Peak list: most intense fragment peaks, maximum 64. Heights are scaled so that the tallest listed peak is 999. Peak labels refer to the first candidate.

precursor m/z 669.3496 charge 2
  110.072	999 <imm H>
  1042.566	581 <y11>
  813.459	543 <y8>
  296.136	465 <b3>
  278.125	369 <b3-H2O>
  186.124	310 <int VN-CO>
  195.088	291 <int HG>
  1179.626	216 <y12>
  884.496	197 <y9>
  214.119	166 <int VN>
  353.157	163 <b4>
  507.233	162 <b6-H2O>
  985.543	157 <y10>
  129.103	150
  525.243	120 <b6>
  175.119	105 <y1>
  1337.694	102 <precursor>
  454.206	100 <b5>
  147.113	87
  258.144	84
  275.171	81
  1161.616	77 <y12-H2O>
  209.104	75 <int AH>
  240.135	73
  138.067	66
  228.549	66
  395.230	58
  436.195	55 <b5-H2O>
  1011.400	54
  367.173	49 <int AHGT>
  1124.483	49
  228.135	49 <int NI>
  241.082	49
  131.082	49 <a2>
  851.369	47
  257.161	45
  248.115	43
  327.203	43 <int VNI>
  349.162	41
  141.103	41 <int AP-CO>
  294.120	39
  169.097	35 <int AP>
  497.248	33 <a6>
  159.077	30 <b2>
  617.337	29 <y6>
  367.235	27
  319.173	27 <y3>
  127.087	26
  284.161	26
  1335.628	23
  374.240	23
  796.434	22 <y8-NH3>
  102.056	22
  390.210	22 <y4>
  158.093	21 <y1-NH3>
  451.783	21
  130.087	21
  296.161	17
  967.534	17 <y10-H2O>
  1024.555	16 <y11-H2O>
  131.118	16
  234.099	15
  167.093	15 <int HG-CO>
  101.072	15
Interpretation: SAHGTAPVNIAGSR - almost certain
Modifications: none; Molecular formula: C55H92N20O19; Monoisotopic mass: 1336.6848 Da; Intensity explained: 82%; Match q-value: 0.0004; Source protein: Serine/arginine repetitive matrix protein 2 (Srrm2, Q8BTI8); Protein positions: 2296-2309; Order not shown by the fragments: S1-A2, P7-V8, N9-I10, G12-S13

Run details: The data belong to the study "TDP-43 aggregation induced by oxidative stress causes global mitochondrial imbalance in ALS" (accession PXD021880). Species sampled: Mus musculus. Enzyme used for proteolysis: trypsin. Mass spectrometer: Q Exactive HF. Fragments with a clear isotope pattern were recalculated as singly charged ions.